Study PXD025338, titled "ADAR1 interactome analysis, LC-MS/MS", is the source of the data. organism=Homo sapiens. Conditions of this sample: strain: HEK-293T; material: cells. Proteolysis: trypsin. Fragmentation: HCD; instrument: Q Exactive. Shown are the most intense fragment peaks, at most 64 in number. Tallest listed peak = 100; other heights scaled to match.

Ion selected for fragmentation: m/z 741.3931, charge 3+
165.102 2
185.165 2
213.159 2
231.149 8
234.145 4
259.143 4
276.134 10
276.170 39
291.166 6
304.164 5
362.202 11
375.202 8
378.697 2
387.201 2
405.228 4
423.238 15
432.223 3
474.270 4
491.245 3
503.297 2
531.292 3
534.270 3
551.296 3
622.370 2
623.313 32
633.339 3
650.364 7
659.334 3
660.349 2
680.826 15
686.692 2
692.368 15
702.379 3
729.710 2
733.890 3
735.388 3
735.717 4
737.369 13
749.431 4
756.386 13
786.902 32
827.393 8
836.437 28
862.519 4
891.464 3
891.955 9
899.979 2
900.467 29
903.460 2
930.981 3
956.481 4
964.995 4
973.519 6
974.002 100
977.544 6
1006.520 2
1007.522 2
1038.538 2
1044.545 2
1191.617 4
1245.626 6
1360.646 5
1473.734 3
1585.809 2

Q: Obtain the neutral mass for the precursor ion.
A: Neutral mass: 2221.157 Da; formula: (m/z − 1.00728) × 3.

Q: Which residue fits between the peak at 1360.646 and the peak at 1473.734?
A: Taking the difference yields 113.088, in agreement with leucine or isoleucine (L/I), residue mass 113.084.

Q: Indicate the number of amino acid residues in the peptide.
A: Peptide length = 20 residues.

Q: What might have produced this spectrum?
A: FKFQVVIN[+0.9840]GREFPPAEAGSK (99%)

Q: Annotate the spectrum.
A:
mz,ion
974.002,y(18)++
276.170,b(2)
623.313,y(12)++
786.902,y(15)++
900.467,y(17)++
836.437,y(16)++
423.238,b(3)
680.826,y(13)++
692.368,y(19)+++
737.369,y(14)++
756.386,y(8)
362.202,y(4)
276.134,int(FQ)
891.955,y(17)-NH3++
375.202,int(FQV)
650.364,b(5)
977.544,b(8)
1245.626,y(12)
291.166,y(3)
1360.646,y(13)
749.431,b(6)
735.717,precursor-NH3+++
234.145,y(2)
474.270,int(FQVV)
259.143,b(2)-NH3
862.519,b(7)
405.228,b(3)-H2O
964.995,y(18)-H2O++
891.464,y(17)-H2O++
1473.734,y(14)
551.296,b(4)
659.334,y(7)
633.339,b(5)-NH3
930.981,b(16)++
491.245,y(5)
735.388,precursor-H2O+++
534.270,b(4)-NH3
733.890,b(12)++
622.370,a(5)
1038.538,b(19)++
213.159,int(VI)
185.165,int(VI-CO)
378.697,y(8)++
903.460,y(9)
503.297,int(KFQV)